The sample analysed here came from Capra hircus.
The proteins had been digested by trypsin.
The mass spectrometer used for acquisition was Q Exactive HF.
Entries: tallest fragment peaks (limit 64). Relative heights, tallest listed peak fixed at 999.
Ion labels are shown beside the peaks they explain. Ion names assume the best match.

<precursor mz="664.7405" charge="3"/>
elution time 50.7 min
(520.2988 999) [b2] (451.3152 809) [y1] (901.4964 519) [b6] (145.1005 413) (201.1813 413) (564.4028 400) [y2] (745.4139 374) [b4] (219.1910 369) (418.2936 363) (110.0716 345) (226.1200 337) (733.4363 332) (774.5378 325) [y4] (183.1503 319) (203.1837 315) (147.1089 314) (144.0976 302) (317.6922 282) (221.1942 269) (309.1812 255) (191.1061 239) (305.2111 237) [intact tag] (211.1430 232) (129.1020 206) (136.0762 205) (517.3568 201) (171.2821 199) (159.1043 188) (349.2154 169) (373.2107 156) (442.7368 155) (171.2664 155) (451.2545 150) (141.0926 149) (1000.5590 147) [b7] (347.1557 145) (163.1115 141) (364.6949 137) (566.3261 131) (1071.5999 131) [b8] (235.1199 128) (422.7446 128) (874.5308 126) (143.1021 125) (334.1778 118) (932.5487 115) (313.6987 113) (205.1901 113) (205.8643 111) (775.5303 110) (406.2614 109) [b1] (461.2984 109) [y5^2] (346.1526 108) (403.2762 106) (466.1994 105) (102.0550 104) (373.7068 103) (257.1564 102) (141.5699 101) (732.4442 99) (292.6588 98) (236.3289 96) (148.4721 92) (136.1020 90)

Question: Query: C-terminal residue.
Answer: Lysine (K).

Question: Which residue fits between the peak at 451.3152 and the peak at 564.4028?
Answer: That is a gap of 113.0876, so it matches leucine or isoleucine (L/I) (residue mass 113.0841).

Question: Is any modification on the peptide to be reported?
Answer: Yes. Present: an iTRAQ 8-plex tag on the N-terminus and an iTRAQ 8-plex tag on K13.

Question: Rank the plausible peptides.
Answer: [+304.2054]-TNPQVGVAFPLIK[+304.2054]
Chance of being right: 99%

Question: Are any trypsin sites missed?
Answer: No site was missed.

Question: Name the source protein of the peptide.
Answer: Ku domain-containing protein (A0A8C2P987), residues 442 to 454; it is shared, with other genes numbering 8.

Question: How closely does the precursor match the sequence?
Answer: From the calculated m/z, 664.7416, an error of -1.6 ppm follows.